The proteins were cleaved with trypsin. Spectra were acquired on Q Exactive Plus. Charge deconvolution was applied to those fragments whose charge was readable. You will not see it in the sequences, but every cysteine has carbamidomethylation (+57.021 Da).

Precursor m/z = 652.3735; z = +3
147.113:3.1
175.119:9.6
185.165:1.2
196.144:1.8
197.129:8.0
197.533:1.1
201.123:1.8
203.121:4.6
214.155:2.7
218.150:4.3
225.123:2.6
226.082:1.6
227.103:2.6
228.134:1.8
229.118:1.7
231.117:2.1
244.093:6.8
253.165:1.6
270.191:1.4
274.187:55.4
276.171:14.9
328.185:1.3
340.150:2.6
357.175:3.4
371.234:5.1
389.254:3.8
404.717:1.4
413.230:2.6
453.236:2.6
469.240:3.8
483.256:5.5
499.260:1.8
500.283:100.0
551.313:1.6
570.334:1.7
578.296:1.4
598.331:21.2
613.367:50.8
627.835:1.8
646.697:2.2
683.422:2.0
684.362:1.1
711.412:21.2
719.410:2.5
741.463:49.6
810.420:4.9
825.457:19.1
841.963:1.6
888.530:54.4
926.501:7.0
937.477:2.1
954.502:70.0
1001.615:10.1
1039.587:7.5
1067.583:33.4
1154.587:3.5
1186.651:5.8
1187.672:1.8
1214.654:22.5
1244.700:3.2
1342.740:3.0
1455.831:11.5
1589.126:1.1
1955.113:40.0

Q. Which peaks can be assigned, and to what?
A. y1 at 175.119; y2 at 274.187; y4 at 500.283; y5 at 613.367; y6 at 741.463; y6^2 at 371.234; y7 at 888.530; y8 at 1001.615; y10 at 1244.700; b2 at 270.191; b4 at 499.260; b5 at 598.331; b6 at 711.412; b7 at 825.457; b7^2 at 413.230; b8 at 954.502; b9 at 1067.583; b10 at 1214.654; b11 at 1342.740; b12 at 1455.831; y4-17 at 483.256; b2-17 at 253.165; b7-17^2 at 404.717; b8-17 at 937.477; b8-17^2 at 469.240; b12-18^2 at 719.410; a5 at 570.334; a6 at 683.422; a8 at 926.501; a9 at 1039.587; a10 at 1186.651; p-17^3 at 646.697; p at 1955.113; internal EV-28 at 201.123; internal NE-18 at 226.082; internal PE at 227.103; internal LN at 228.134; internal EV at 229.118; internal NE at 244.093; internal FK at 276.171; internal LNE at 357.175; internal LFK at 389.254

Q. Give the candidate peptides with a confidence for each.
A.
1) LRDNVLNELFKIPEVR (prob. 0.99)

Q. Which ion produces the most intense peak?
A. You are looking at y4 at m/z 500.283, which corresponds to the last 4 residues (PEVR), charge 1+.

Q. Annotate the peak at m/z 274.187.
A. m/z 274.187: y2, the last 2 residues (VR), charge 1+.

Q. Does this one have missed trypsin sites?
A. n = 2; after R2 and K11.